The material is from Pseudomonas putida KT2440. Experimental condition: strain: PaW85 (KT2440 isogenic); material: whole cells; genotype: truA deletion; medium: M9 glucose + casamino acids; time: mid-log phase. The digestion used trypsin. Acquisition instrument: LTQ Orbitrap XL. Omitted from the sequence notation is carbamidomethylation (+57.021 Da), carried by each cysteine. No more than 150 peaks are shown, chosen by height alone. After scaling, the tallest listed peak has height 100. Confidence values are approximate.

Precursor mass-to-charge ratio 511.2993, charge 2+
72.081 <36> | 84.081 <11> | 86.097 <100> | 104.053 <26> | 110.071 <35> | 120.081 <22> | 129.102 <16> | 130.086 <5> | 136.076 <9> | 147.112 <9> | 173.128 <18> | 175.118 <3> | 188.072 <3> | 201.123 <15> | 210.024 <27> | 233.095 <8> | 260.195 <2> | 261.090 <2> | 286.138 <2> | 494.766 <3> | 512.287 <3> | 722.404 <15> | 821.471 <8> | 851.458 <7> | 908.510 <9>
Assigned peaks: 147.112 -> y1 | 260.195 -> y2 | 722.404 -> y6 | 821.471 -> y7 | 908.510 -> y8 | 201.123 -> b2 | 129.102 -> y1-H2O | 130.086 -> y1-NH3 | 173.128 -> a2 | 72.081 -> immonium V | 84.081 -> immonium K-NH3 | 86.097 -> immonium L/I | 120.081 -> immonium F
Plausible peptides:
#1 LSVFDSILK | 99%
Precursor error: -1.5 ppm
Matched intensity: 68%
Backbone bonds with an ion: 5 of 8
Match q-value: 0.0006
Source protein: Lysine--tRNA ligase (lysS, Q88MS3)
Observed mass: 1020.584 Da